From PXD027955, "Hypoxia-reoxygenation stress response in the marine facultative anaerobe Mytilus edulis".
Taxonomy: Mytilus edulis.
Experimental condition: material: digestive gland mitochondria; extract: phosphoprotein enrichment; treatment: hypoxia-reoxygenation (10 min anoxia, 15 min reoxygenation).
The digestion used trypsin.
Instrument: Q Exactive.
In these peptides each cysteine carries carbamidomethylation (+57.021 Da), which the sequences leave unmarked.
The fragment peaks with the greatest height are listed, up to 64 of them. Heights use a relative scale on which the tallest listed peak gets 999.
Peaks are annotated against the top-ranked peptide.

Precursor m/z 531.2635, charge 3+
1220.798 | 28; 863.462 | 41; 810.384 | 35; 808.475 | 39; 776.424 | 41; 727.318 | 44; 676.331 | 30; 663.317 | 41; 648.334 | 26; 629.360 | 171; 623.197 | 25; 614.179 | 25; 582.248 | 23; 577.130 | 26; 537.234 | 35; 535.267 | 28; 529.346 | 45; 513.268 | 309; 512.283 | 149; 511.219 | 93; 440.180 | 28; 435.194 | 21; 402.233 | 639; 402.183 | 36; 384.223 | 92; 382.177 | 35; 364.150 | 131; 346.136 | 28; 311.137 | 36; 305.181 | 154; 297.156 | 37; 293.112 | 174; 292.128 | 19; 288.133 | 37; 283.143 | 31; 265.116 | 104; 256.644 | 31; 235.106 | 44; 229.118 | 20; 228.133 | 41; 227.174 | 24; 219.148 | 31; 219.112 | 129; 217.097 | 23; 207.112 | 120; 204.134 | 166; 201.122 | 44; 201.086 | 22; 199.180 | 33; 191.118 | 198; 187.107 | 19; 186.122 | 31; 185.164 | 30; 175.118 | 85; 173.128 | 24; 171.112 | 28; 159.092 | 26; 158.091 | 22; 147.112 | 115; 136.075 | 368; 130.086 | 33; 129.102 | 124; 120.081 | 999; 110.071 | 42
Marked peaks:
- y1, 147.112
- y2, 204.134
- y3, 305.181
- y4, 402.233
- y6, 629.360
- y7, 776.424
- y8, 863.462
- b2, 219.112
- b3, 382.177
- b4, 511.219
- b5, 582.248
- y1-18, 129.102
- y1-17, 130.086
- y2-18, 186.122
- y2-17, 187.107
- y4-18, 384.223
- y5-18, 512.283
- y5-17, 513.268
- y5-18^2+, 256.644
- a2, 191.118
- int EA, 201.086
- int FS-28, 207.112
- int FS-18, 217.097
- int VQ, 228.133
- int FS, 235.106
- int YE-28, 265.116
- int FY-28, 283.143
- int YE, 293.112
- int FY, 311.137
- int YEA-18, 346.136
- int YEA, 364.150
- int FYE, 440.180
- F immonium, 120.081
- Y immonium, 136.075
Possible identities:
* AFYEAFSFVQPTGK (prob. 99%)
PTMs: none; Explained intensity: 83%; Backbone bonds with an ion: 11 of 13; From protein: TROVE2 (MEDL_31790, A0A8S3SBJ0); Position in protein: 374-387; Taxon: Mytilus edulis; Measured neutral mass: 1590.769 Da; Order not fixed by the main ion series: A1-F2, V9-Q10